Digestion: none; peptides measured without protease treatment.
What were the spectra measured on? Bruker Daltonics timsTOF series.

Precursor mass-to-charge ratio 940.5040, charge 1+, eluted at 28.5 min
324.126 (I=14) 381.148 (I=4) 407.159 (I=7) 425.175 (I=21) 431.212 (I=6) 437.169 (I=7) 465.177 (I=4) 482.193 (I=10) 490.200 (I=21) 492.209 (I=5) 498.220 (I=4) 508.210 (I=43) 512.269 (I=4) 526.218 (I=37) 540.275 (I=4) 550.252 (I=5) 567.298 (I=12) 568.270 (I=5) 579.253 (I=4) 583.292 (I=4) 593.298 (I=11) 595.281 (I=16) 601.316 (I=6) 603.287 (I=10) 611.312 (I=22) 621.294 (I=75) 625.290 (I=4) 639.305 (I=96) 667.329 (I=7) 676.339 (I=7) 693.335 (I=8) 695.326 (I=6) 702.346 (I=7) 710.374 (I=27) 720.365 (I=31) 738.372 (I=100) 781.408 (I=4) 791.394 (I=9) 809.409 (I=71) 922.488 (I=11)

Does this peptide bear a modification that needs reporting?
No, nothing to report.

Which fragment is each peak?
324.126 → b3
425.175 → b4
431.212 → internal DTTL
498.220 → a5
508.210 → b5-H2O
526.218 → b5
611.312 → a6
621.294 → b6-H2O
639.305 → b6
710.374 → a7
720.365 → b7-H2O
738.372 → b7
781.408 → a8
791.394 → b8-H2O
809.409 → b8
922.488 → prec-H2O

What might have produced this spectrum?
AHDTTLVAL
Match probability: 0.99

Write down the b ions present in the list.
b3, b4, b5, b6, b7 and b8.

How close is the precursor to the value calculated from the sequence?
The expected m/z is 940.5098, making the error -6.2 ppm.